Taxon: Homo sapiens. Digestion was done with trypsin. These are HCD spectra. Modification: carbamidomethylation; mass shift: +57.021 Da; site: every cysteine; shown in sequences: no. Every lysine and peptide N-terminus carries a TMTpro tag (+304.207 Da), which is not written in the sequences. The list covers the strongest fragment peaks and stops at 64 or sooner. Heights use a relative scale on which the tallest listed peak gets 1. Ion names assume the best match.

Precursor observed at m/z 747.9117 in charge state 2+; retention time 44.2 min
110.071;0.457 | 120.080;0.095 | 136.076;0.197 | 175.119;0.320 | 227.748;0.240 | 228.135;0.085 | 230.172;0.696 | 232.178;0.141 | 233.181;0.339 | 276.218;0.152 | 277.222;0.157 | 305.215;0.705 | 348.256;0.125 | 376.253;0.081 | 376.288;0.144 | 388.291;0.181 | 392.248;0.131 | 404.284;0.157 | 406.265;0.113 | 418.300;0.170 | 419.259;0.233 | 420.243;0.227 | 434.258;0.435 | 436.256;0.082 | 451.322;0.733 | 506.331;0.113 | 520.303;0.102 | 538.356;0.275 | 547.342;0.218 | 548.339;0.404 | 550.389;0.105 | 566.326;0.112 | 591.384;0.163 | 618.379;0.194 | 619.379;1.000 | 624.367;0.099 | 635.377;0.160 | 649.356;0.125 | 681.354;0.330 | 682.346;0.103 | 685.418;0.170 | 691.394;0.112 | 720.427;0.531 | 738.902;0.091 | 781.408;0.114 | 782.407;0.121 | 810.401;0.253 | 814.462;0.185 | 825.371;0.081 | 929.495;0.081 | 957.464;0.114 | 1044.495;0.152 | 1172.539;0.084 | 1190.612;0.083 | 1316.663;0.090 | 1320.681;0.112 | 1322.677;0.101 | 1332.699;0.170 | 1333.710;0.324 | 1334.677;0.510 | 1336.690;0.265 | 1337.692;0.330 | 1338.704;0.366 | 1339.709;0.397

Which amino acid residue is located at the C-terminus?
K, that is, lysine.

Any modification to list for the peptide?
No reportable modification.

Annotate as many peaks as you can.
- 120.08: imm(F)
- 305.22: cleaved tag
- 419.26: b1
- 451.32: y1
- 538.36: y2
- 566.33: b2
- 681.35: b3
- 685.42: y3
- 738.90: precursor-H2O(2+)
- 782.41: a4
- 810.40: b4
- 814.46: y4
- 929.50: y5
- 957.46: b5
- 1044.50: b6

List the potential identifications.
* NFDEFSK (high, 99%)